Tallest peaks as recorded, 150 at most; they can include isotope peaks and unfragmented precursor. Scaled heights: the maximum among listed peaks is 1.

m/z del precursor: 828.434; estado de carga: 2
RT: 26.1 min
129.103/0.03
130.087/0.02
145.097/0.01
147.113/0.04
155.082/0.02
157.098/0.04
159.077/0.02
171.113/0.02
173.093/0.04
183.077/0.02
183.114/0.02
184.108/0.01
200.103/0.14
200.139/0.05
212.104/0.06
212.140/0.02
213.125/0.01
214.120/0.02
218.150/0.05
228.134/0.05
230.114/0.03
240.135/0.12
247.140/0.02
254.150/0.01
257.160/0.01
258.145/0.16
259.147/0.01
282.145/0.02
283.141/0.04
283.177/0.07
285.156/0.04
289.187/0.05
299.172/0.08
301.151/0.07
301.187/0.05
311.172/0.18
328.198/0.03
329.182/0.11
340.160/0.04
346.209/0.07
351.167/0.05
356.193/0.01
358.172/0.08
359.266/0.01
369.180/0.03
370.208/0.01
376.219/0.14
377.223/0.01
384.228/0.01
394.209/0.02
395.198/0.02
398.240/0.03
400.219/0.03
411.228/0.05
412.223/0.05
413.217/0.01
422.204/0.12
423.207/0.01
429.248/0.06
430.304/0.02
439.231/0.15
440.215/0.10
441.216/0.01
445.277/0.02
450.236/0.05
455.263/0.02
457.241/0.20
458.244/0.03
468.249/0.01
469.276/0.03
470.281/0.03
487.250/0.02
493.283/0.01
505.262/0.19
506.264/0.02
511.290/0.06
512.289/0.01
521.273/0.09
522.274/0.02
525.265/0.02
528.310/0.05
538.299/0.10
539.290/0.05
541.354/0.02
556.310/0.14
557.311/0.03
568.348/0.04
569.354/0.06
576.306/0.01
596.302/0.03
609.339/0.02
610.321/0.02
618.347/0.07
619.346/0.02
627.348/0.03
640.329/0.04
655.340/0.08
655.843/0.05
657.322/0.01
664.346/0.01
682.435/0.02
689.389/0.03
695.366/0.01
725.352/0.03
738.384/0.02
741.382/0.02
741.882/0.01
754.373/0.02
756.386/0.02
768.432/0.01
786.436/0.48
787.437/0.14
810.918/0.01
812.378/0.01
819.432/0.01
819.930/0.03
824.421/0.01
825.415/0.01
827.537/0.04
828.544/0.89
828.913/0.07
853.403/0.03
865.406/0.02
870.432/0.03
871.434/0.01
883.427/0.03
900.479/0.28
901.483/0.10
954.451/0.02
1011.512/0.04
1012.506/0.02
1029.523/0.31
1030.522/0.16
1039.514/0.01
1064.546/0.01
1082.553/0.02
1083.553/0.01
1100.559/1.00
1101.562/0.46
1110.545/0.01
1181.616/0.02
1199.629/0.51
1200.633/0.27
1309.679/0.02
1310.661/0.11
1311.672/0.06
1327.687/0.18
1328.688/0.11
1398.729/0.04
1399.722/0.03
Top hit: VGTAQVAENPAIESAAK [99%]
Formula: C70H118N20O26; Matched intensity: 75%; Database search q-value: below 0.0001; Precursor neutral mass: 1654.853 Da; Residues the ladder does not order: V1-G2
Fragment matches:
a2	129.103
y1-NH3	130.087
internal TA-CO	145.097
y1	147.113
internal TA-H2O	155.082
b2	157.098
internal GT	159.077
internal VA	171.113
internal TA	173.093
internal NP-CO	184.108
internal AQ	200.103
y2-H2O	200.139
internal NP	212.104
y2	218.150
internal QV	228.134
internal GTA	230.114
b3-H2O	240.135
b3	258.145
b3 M+1	259.147
internal NPA	283.141
y3	289.187
internal AQV	299.172
internal TAQ	301.151
a4	301.187
b4-H2O	311.172
b4	329.182
internal GTAQ	358.172
internal AQVA	370.208
y4	376.219
y4 M+1	377.223
internal TAQV	400.219
internal PAIE	411.228
a5	429.248
b5-H2O	439.231
b5-NH3	440.215
b5-NH3 M+1	441.216
b5	457.241
b5 M+1	458.244
y5-H2O	487.250
y5	505.262
y5 M+1	506.264
a6	528.310
b6-H2O	538.299
b6	556.310
b6 M+1	557.311
b7-H2O	609.339
b7-NH3	610.321
y6	618.347
y6 M+1	619.346
b7	627.348
y13-H2O^2	655.340
y13-H2O^2 M+1	655.843
y13^2	664.346
y7	689.389
b8-H2O	738.384
y15-H2O^2	741.382
y15-H2O^2 M+1	741.882
b8	756.386
y8-H2O	768.432
y8	786.436
y8 M+1	787.437
parent-H2O^2	819.432
b9-NH3	853.403
b9	870.432
b9 M+1	871.434
y9	900.479
y9 M+1	901.483
y10-H2O	1011.512
y10-H2O M+1	1012.506
y10	1029.523
y10 M+1	1030.522
y11-H2O	1082.553
y11-H2O M+1	1083.553
y11	1100.559
y11 M+1	1101.562
y12-H2O	1181.616
y12	1199.629
y12 M+1	1200.633
y13-H2O	1309.679
y13-NH3	1310.661
y13-NH3 M+1	1311.672
y13	1327.687
y13 M+1	1328.688
y14	1398.729
y14 M+1	1399.722

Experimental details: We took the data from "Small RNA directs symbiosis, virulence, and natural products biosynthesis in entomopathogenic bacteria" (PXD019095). The sample was taken from Photorhabdus laumondii. Enzyme: trypsin. Analysis was carried out on Q Exactive.